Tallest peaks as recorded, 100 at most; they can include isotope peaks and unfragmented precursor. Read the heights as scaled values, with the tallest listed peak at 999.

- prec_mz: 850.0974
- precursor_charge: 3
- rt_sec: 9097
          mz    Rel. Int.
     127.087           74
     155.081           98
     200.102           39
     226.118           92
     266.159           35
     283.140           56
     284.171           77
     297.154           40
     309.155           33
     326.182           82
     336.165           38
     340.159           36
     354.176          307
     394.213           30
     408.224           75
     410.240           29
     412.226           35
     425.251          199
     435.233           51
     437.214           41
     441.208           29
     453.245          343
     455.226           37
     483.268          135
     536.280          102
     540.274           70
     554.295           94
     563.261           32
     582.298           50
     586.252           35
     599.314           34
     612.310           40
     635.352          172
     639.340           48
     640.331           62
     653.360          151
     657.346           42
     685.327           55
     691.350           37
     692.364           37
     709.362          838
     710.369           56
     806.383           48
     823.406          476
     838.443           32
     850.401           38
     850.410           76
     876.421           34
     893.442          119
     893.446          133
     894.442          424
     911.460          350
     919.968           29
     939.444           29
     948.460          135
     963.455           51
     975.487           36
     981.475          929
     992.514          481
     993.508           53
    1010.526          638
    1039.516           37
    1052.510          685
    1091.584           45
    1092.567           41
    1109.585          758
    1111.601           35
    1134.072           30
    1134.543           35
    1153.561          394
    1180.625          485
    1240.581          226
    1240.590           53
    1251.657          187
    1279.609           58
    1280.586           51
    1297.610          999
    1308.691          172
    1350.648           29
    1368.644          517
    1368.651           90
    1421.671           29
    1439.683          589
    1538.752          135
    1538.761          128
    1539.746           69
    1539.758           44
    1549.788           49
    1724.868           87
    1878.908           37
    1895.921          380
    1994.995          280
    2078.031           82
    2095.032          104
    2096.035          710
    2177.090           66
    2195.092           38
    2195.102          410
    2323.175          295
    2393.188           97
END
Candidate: GPAGAVTVGNSVVAAGSTASANPEAQHK
Match confidence: 95%
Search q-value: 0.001; Precursor neutral mass: 2547.270 Da; Order not fixed by the main ion series: G1-P2, G9-N10, H27-K28
Fragment annotation: 127.087 = a(2), 155.081 = b(2), 200.102 = internal-AQ, 226.118 = b(3), 266.159 = y(2)-18, 283.140 = b(4), 284.171 = y(2), 297.154 = internal-PAGA, 326.182 = a(5), 336.165 = b(5)-18, 354.176 = b(5), 412.226 = y(3), 425.251 = a(6), 435.233 = b(6)-18, 453.245 = b(6), 483.268 = y(4), 536.280 = b(7)-18, 554.295 = b(7), 563.261 = internal-PEAQH, 612.310 = y(5), 635.352 = b(8)-18, 653.360 = b(8), 691.350 = y(6)-18, 709.362 = y(6), 710.369 = y(6) 13C, 806.383 = y(7)-17, 823.406 = y(7), 893.446 = b(11)-18, 894.442 = y(8), 911.460 = b(11), 948.460 = y(20)^2, 963.455 = y(9)-18, 981.475 = y(9), 992.514 = b(12)-18, 1010.526 = b(12), 1039.516 = y(22)-18^2, 1052.510 = y(10), 1091.584 = b(13)-18, 1092.567 = b(13)-17, 1109.585 = b(13), 1153.561 = y(11), 1180.625 = b(14), 1240.590 = y(12), 1251.657 = b(15), 1279.609 = y(13)-18, 1280.586 = y(13)-17, 1297.610 = y(13), 1308.691 = b(16), 1350.648 = y(14)-18, 1368.651 = y(14), 1421.671 = y(15)-18, 1439.683 = y(15), 1538.752 = y(16), 1539.746 = y(16) 13C, 1539.758 = y(16) 13C, 1549.788 = b(19)-18, 1724.868 = y(18), 1878.908 = y(20)-17, 1895.921 = y(20), 1994.995 = y(21), 2078.031 = y(22)-18, 2096.035 = y(22), 2177.090 = y(23)-18, 2195.102 = y(23), 2323.175 = y(25)

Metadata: The biological material was derived from Schaalia odontolytica. The proteins were cleaved with trypsin. Mass spectrometer: Orbitrap Fusion.